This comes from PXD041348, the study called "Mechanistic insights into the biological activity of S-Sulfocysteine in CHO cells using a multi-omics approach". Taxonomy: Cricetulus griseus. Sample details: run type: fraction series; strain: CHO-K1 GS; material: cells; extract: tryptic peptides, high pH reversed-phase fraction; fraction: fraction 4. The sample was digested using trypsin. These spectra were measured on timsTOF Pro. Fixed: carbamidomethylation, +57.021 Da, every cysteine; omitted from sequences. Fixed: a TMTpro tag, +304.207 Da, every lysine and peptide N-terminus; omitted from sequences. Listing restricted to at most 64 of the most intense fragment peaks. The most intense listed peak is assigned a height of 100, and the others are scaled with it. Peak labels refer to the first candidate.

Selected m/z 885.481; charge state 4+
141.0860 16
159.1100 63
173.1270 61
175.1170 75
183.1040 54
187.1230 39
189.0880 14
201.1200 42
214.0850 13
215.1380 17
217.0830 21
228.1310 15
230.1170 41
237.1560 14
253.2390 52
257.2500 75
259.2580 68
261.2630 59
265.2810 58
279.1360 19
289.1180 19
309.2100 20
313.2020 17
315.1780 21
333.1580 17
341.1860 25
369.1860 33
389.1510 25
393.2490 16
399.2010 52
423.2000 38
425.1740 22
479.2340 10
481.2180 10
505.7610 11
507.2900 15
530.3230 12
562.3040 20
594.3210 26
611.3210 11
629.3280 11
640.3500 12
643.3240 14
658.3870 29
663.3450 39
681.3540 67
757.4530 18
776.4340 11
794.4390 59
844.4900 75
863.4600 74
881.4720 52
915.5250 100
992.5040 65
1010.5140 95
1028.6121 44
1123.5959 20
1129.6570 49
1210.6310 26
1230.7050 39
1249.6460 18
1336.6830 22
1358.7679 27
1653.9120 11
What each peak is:
175.1170: y_1+
530.3230: y_4+
658.3870: y_5+
757.4530: y_6+
844.4900: y_7+
915.5250: y_8+
1028.6121: y_9+
1129.6570: y_10+
1230.7050: y_11+
1358.7679: y_12+
507.2900: b_2+
594.3210: b_3+
681.3540: b_4+
794.4390: b_5+
881.4720: b_6+
1010.5140: b_7+
1123.5959: b_8+
1210.6310: b_9+
663.3450: b_4-H2O+
776.4340: b_5-H2O+
863.4600: b_6-H2O+
992.5040: b_7-H2O+
1249.6460: b_10-H2O+
1336.6830: b_11-H2O+
189.0880: int. SE-CO
215.1380: int. TL
217.0830: int. SE
Candidate sequences:
1. MASSLSELSGSVAQTVTQVQTTLASVQELLR, firm
Formula: C144[13C]7H261N39[15N]2O53S
Calculated mass: 3537.8885 Da
Explained intensity: 50%
Observed mass: 3537.895 Da